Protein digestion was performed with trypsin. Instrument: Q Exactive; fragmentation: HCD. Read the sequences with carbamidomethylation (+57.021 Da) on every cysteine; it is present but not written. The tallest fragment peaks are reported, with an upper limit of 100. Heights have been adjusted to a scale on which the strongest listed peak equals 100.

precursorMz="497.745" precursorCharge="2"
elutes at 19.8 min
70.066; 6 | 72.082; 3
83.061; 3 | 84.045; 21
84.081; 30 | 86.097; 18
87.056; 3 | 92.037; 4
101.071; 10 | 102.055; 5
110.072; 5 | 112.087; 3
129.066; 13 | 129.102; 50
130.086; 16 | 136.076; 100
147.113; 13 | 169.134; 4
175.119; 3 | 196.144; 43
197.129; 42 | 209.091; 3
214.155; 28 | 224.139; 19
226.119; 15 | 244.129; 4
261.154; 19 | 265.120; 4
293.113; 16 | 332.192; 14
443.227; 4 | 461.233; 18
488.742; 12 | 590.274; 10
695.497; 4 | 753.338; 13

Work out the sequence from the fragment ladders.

The neutral mass is 993.475 Da for the 2+ precursor at m/z 497.745.

y series, read from the C-terminus, beginning at water plus a proton (19.018):
y1 147.113: +128.095 = K
y2 261.154: +114.041 = N
y3 332.192: +71.038 = A
y4 461.233: +129.041 = E
y5 590.274: +129.041 = E
y6 753.338: +163.064 = Y
Mass difference, last y ion to MH+: 241.14 = a gap (could be L/I + Q, in either order)

Result: <gap 241.14>YEEANK, incomplete where a mass is shown.

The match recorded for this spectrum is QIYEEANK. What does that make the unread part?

241.14 Da is QI, whose residues add up to 241.143.
Peptide mass: 993.477 Da (calculated).

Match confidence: 99%
Peak annotations:
mz,ion
147.113,y1
261.154,y2
332.192,y3
461.233,y4
590.274,y5
753.338,y6
129.102,y1-18
130.086,y1-17
244.129,y2-17
443.227,y4-18
224.139,b2-18
101.071,a1
214.155,a2
488.742,p-18(2+)
293.113,internal-YE
84.045,imm(E-18)
84.081,imm(K-17)
86.097,imm(L/I)
87.056,imm(N)
102.055,imm(E)
136.076,imm(Y)